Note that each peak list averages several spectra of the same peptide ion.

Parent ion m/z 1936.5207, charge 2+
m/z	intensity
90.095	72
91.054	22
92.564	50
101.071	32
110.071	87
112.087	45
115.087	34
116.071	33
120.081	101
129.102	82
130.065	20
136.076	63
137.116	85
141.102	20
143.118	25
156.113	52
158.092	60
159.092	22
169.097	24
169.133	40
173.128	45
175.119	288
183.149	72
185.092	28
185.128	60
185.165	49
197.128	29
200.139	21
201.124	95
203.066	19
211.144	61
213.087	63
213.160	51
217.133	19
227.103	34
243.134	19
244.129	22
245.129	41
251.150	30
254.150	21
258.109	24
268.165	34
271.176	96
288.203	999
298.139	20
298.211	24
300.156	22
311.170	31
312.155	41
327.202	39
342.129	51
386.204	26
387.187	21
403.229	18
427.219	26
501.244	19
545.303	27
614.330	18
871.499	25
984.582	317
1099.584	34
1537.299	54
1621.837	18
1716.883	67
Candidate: IVIDSGVDSGRPIGVVPFQWAGPGAAPEDIGGIVAADLR
Certainty: 90%
Mods: none
Elemental formula: C174H275N47O53
Calculated monoisotopic mass: 3871.0268 Da
Intensity explained: 68%
Bond coverage: 8 of 38
Protein's organism: Escherichia coli
Order not shown by the fragments: I1-V2, I3-D8, S9-D29, G31-V34
Labelled peaks:
101.071  Imm-Q
112.087  Imm-R-NH3
120.081  Imm-F
141.102  internal AP-CO
158.092  y1-NH3
159.092  Imm-W
169.097  internal AP
169.133  internal VP-CO
175.119  y1
183.149  internal PI-CO
185.165  a2
197.128  internal VP
203.066  internal DS
211.144  internal PI
213.160  b2
217.133  internal PF-CO
227.103  internal PE
244.129  internal SGV
245.129  internal PF
258.109  internal AAD
268.165  internal PIG
271.176  y2-NH3
288.203  y2
298.139  internal APE
300.156  internal ADL
327.202  internal GGIV
342.129  internal PED
386.204  y3-NH3
403.229  y3
545.303  y5
871.499  y9
984.582  y10
1537.299  y31++

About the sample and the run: Sample from Escherichia coli. Fragment ions were generated by HCD.